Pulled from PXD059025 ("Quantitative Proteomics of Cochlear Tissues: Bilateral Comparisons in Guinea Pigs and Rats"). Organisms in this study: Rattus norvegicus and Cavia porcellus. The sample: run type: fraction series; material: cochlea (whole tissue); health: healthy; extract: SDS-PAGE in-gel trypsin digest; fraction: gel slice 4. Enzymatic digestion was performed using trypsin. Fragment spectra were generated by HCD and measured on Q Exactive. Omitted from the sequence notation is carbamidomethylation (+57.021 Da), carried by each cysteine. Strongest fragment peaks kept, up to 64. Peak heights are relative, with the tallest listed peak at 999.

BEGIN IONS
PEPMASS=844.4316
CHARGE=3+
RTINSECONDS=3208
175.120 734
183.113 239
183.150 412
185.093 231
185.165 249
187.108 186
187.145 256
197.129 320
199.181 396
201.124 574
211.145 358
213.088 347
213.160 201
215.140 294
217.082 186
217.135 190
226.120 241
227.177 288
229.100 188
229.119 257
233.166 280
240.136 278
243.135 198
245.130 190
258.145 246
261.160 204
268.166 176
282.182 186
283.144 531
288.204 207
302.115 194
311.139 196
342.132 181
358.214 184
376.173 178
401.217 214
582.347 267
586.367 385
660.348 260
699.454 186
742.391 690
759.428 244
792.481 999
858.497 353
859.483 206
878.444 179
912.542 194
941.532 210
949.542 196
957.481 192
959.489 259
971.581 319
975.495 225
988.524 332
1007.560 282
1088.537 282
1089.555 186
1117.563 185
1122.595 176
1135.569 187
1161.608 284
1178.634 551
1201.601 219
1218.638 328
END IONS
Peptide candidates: {"FYTEEGIWDLVGNNTPIFFIR": "90%"}
Chemical formula: C121H171N27O33
Theoretical neutral mass: 2530.2533 Da
Precursor error: +7.8 ppm
Intensity explained: 23%
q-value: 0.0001
Source protein: Catalase (CAT, Q64405)
Organism: Cavia porcellus
Measured neutral mass: 2530.273 Da
Order taken from the database: F1-Y2, T3-V11, G12-N13, N14-T15, P16-I17
Peak identities:
175.12: y1+
288.20: y2+
582.35: y4+
792.48: y6+
1007.56: y8+
1178.63: y10+
311.14: b2+
1161.61: y10-NH3+
283.14: a2+
358.21: PIF internal